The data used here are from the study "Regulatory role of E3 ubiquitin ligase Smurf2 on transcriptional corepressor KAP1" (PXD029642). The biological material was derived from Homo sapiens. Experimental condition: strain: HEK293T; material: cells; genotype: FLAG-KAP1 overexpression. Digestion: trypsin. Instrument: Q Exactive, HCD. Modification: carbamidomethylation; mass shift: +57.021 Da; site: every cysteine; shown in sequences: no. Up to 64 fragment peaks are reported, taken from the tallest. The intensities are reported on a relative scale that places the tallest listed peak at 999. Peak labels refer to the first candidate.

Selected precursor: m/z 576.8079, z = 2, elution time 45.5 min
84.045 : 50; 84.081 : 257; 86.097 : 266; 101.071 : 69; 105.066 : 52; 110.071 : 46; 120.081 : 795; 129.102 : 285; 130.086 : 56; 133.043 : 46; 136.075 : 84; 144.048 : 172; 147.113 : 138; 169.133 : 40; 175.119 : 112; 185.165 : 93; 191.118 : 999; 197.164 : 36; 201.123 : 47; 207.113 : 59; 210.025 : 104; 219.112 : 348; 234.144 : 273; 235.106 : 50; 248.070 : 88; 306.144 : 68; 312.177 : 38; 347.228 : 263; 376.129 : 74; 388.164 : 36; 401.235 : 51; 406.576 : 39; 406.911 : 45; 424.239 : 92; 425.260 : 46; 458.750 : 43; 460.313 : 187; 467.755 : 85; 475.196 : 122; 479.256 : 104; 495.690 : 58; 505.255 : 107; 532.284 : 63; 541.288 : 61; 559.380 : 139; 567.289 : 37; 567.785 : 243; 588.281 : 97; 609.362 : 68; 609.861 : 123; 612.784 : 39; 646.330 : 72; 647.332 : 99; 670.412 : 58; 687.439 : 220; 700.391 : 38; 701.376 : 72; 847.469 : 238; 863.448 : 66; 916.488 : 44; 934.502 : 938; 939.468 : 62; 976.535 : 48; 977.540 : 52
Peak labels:
* 147.113 = y_1
* 234.144 = y_2
* 347.228 = y_3
* 460.313 = y_4
* 559.380 = y_5
* 687.439 = y_6
* 847.469 = y_7
* 424.239 = y_7(2+)
* 934.502 = y_8
* 467.755 = y_8(2+)
* 541.288 = y_9(2+)
* 219.112 = b_2
* 306.144 = b_3
* 129.102 = y_1-H2O
* 130.086 = y_1-NH3
* 670.412 = y_6-NH3
* 916.488 = y_8-H2O
* 458.750 = y_8-H2O(2+)
* 532.284 = y_9-H2O(2+)
* 191.118 = a_2
* 201.123 = int(LS)
* 207.113 = int(FS-CO)
* 235.106 = int(FS)
* 248.070 = int(SC)
* 376.129 = int(SCQ)
* 388.164 = int(CQV)
* 475.196 = int(SCQV)
* 84.045 = imm Q-NH3
* 84.081 = imm K-NH3
* 86.097 = imm L/I
* 101.071 = imm Q
* 120.081 = imm F
* 133.043 = imm C(cam)
Assignment: AFSCQVILSK [99%]
Modified residues: only the fixed ones
Molecular formula: C51H85N13O15S
Backbone bonds with an ion: 9 of 9
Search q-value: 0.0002
Source protein: Zinc finger protein 57 (ZNF57, Q68EA5)
Species: Homo sapiens
Stretches of unproven order: none